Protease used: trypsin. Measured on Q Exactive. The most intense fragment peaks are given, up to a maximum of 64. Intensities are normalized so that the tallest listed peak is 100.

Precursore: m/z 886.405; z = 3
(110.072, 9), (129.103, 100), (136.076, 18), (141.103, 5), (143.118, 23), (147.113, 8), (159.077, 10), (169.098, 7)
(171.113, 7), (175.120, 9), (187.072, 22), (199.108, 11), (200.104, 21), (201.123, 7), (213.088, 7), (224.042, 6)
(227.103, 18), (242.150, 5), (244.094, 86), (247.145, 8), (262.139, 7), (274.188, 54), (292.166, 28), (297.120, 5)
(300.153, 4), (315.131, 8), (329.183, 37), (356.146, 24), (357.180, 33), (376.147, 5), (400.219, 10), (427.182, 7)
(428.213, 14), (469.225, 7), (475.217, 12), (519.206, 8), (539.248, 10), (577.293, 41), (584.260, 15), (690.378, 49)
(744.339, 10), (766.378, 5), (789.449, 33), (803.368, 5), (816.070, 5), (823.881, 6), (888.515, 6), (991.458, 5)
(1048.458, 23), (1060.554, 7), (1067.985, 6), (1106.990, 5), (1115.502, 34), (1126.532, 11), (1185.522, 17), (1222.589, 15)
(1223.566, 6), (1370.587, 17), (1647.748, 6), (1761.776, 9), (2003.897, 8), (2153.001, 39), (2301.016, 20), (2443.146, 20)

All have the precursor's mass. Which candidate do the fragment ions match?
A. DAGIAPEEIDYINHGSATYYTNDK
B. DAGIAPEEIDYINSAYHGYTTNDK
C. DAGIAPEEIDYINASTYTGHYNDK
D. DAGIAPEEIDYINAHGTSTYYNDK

Answer: D
Count the b and y ions that match: 13 for A, 12 for B, 14 for C and 16 for D.

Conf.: very strong
Explained peaks:
147.113 → y1
262.139 → y2
539.248 → y4
803.368 → y6
1048.458 → y9
1185.522 → y10
1370.587 → y12
823.881 → y14^2+
1761.776 → y15
2003.897 → y17
1115.502 → y19^2+
2301.016 → y20
187.072 → b2
244.094 → b3
357.180 → b4
428.213 → b5
129.103 → y1-H2O
584.260 → y10-H2O^2+
1106.990 → y19-NH3^2+
159.077 → a2
329.183 → a4
400.219 → a5
242.150 → int AGI
356.146 → int PEE
427.182 → int APEE
110.072 → imm(H)
136.076 → imm(Y)